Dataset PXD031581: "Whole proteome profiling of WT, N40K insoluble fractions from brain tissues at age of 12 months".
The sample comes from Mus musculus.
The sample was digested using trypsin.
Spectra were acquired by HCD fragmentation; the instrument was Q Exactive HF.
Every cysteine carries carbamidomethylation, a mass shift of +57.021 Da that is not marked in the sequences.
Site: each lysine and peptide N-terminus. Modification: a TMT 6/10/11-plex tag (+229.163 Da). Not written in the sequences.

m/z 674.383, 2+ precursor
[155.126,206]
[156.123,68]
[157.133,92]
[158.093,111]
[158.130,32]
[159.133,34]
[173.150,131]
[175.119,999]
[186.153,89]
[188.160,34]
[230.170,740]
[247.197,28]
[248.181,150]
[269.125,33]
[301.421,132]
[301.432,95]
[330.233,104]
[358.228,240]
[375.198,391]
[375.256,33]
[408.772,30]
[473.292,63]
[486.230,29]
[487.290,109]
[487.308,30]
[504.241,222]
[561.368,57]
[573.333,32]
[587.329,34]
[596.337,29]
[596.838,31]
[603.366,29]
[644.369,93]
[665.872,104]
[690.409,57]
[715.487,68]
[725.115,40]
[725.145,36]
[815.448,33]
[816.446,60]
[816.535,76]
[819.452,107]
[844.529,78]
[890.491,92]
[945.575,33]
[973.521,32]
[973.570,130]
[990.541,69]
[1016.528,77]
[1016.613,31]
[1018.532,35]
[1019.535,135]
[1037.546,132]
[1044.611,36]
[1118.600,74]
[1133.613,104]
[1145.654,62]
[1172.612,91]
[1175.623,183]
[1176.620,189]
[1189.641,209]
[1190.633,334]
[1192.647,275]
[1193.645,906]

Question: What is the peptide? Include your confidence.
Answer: QKEEAER
Reliability: very strong
Other candidates: -

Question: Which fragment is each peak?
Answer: y1 = 175.119 | y3 = 375.198 | y4 = 504.241 | y6 = 990.541 | b1 = 358.228 | b2 = 715.487 | b3 = 844.529 | b4 = 973.570 | b4++ = 487.290 | b5 = 1044.611 | b6++ = 587.329 | y1-NH3 = 158.093 | y4-H2O = 486.230 | y6-NH3 = 973.521 | a1 = 330.233 | a3 = 816.535 | a4 = 945.575 | a5 = 1016.613 | precursor-NH3++ = 665.872 | tag ion = 230.170

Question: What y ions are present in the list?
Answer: y1, y3, y4 and y6.

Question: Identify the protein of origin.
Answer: Plectin (Plec, Q9QXS1), residues 1810 to 1816.